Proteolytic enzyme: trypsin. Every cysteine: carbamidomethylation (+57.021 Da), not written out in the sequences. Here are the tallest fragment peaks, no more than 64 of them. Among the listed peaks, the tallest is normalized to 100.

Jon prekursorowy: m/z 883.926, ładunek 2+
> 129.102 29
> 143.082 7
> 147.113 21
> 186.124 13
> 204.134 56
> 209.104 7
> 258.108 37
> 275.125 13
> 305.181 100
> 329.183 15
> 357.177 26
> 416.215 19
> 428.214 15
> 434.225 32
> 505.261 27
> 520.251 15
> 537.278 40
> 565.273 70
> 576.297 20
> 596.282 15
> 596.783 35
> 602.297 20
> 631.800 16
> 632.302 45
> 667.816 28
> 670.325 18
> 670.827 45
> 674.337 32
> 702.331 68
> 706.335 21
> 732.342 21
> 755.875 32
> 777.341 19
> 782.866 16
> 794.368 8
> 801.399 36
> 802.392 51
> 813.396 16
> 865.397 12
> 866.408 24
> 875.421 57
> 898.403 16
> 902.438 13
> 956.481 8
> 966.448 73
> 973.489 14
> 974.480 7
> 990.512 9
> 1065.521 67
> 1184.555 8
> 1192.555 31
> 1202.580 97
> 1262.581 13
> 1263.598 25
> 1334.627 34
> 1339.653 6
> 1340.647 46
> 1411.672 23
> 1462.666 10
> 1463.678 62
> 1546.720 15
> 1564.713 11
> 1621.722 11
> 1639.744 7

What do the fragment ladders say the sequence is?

The precursor has m/z 883.926 and charge 2+, which gives a neutral mass of 1765.837 Da.

y ions in order from the C-terminus, measured from water plus a proton (19.018):
y1 147.113: +128.095 = K
y2 204.134: +57.021 = G
y3 305.181: +101.047 = T
y4 434.225: +129.044 = E
y5 505.261: +71.036 = A
y6 576.297: +71.036 = A
y? 794.368: +218.071 = a mass that would fit A + M(+15.99), or M + S
y? 865.397: +71.029 = A
y? 966.448: +101.051 = T
y? 1065.521: +99.073 = V
y? 1202.580: +137.059 = H
Gap from the last y ion to MH+: 564.26 = a gap that this step does not resolve

b series, reading in from the N-terminus, initial value a proton (1.007):
b2 143.082: +142.075 = a mass that would fit A + A
b3 258.108: +115.026 = D
b4 357.177: +99.069 = V
b5 428.214: +71.037 = A
b6 565.273: +137.059 = H
b7 702.331: +137.058 = H
b8 801.399: +99.068 = V
b9 902.438: +101.039 = T
b10 973.489: +71.051 = A
b12 1262.581: +289.092 = a mass that would fit C(+57.02) + E
b14 1462.666: +200.085 = a mass that would fit A + E
Remaining mass between the last b ion and MH+ - H2O: 286.17 = a gap that this step does not resolve

Reading, N- to C-terminus: {142.075}DVAHHVTA{218.071}AAETGK (unresolved stretches are given as masses).

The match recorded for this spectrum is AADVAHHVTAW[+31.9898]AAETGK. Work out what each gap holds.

AA weighs 142.074, for the gap of 142.075.
W[+31.9898] weighs 218.069, for the gap of 218.071.
The peptide's calculated mass is 1765.838 Da.

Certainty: good
Fragment assignments: 129.10 [y1-H2O] | 143.08 [b2] | 147.11 [y1] | 186.12 [y2-H2O] | 204.13 [y2] | 209.10 [int(AH)] | 258.11 [b3] | 275.13 [int(HH)] | 305.18 [y3] | 329.18 [a4] | 357.18 [b4] | 416.22 [y4-H2O] | 428.21 [b5] | 434.23 [y4] | 505.26 [y5] | 537.28 [a6] | 565.27 [b6] | 576.30 [y6] | 596.28 [b11^2] | 631.80 [b12^2] | 670.33 [y12^2] | 674.34 [a7] | 702.33 [b7] | 777.34 [y7-NH3] | 794.37 [y7] | 801.40 [b8] | 865.40 [y8] | 875.42 [p-NH3^2] | 902.44 [b9] | 966.45 [y9] | 973.49 [b10] | 1065.52 [y10] | 1202.58 [y11] | 1262.58 [b12] | 1462.67 [b14]